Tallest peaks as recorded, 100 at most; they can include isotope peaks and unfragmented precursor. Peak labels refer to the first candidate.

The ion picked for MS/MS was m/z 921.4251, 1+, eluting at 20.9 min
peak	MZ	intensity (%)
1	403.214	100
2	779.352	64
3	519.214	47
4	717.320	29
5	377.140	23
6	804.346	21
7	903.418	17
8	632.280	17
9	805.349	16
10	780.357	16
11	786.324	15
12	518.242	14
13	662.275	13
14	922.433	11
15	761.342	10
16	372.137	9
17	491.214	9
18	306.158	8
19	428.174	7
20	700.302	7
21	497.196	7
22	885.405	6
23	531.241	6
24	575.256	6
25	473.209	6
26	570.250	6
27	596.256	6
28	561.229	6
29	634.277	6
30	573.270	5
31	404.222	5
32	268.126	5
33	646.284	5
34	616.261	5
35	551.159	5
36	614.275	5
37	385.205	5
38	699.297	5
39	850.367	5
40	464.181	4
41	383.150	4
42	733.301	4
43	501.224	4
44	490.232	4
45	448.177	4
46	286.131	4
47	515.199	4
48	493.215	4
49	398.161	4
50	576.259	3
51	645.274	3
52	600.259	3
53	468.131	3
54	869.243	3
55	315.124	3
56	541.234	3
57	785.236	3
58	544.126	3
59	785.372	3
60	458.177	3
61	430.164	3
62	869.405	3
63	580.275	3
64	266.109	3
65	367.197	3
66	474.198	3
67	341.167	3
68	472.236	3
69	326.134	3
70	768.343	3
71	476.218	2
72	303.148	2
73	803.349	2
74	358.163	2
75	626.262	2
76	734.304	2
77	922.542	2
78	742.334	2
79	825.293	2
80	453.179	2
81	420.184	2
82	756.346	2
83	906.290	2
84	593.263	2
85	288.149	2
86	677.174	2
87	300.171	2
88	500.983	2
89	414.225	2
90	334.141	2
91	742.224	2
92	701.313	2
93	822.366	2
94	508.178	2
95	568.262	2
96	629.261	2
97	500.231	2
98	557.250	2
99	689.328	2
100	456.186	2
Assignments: 268.126 PTS-H2O internal, 286.131 PTS internal, 288.149 y3-H2O, 306.158 y3, 377.140 FGGD internal, 385.205 y4-H2O, 403.214 y4, 404.222 y4 M+1, 491.214 a6, 500.231 y5-H2O, 518.242 y5, 519.214 b6, 557.250 y6-H2O, 575.256 y6, 576.259 y6 M+1, 614.275 y7-H2O, 616.261 b7, 632.280 y7, 699.297 b8-H2O, 717.320 b8, 761.342 y8-H2O, 779.352 y8, 780.357 y8 M+1, 786.324 b9-H2O, 804.346 b9, 805.349 b9 M+1, 850.367 y9, 903.418 precursor-H2O
Peptide candidates:
1. AAFGGDPTSV | high
Mods: none
Elemental formula: C40H60N10O15
Calculated mass: 920.4240 Da
Precursor mass error: -6.7 ppm
Cleavages seen: 9 of 9
Source protein: Acetylcholinesterase (ACHE, P22303)
Location: 219-228
Stretches of unproven order: none

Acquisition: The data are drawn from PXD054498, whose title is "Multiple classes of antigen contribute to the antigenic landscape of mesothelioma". Source species: Homo sapiens. Conditions of this sample: material: pleural effusion cells; clinical group: epithelioid malignant pleural mesothelioma; extract: HLA class I peptides (W6/32 immunoprecipitation). The peptides were analyzed without enzymatic digestion. For these measurements the instrument was Bruker Daltonics timsTOF series.